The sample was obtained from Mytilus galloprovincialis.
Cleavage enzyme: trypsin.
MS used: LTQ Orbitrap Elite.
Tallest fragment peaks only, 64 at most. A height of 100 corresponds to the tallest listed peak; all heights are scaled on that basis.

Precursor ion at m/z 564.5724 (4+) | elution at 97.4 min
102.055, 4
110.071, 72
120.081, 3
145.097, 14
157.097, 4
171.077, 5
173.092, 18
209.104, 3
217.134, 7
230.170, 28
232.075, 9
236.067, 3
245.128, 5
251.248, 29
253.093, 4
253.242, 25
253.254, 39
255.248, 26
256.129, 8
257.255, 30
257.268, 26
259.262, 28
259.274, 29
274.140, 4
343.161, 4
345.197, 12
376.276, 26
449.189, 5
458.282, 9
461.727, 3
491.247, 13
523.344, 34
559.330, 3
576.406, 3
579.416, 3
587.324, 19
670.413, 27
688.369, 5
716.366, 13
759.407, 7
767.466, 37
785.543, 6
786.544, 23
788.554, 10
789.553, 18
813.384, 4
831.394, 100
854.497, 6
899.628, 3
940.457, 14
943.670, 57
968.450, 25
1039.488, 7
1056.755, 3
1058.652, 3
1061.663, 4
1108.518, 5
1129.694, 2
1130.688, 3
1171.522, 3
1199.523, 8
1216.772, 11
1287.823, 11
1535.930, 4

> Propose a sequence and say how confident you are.
[TMT6plex]-DLEEDHAC[Carbamidomethyl]IPLK[TMT6plex]K[TMT6plex]
How sure: 0.99

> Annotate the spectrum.
102.055 [imm E], 110.071 [imm H], 230.170 [intact tag], 345.197 [b1], 376.276 [y1], 458.282 [b2], 559.330 [a3], 587.324 [b3], 688.369 [a4], 716.366 [b4], 813.384 [b5-H2O], 831.394 [b5], 940.457 [a6], 943.670 [y4], 968.450 [b6], 1039.488 [b7], 1056.755 [y5], 1171.522 [a8], 1199.523 [b8], 1287.823 [y7]

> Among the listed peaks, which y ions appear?
y1, y4, y5 and y7.